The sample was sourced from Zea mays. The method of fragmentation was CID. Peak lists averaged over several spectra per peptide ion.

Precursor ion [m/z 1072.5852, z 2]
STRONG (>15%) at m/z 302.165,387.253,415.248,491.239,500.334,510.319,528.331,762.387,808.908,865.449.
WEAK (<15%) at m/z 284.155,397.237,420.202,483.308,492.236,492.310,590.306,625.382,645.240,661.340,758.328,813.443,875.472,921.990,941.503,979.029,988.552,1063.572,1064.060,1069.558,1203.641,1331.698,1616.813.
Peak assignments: b3-H2O 284.155 | b3 302.165 | a4 387.253 | b4-H2O 397.237 | b4 415.248 | y4 420.202 | y5 491.239 | y5 13C 492.236 | a5 500.334 | b5-H2O 510.319 | b5 528.331 | y6 590.306 | b6 625.382 | y7 661.340 | y8 762.387 | y16(2+) 808.908 | b8 813.443 | y17(2+) 865.449 | y9 875.472 | y18(2+) 921.990 | b9 941.503 | y10 988.552 | parent-H2O(2+) 1063.572 | parent-NH3(2+) 1064.060 | b10 1069.558 | y12 1203.641 | y13 1331.698 | y16 1616.813
What it could be:
* TSLLLPGMQQSLITAVADASK - 99%
Calculated monoisotopic mass: 2143.1559 Da; Bonds covered: 14 of 20; Residues whose order the peaks leave open: T1-L3, G7-M8, D18-K21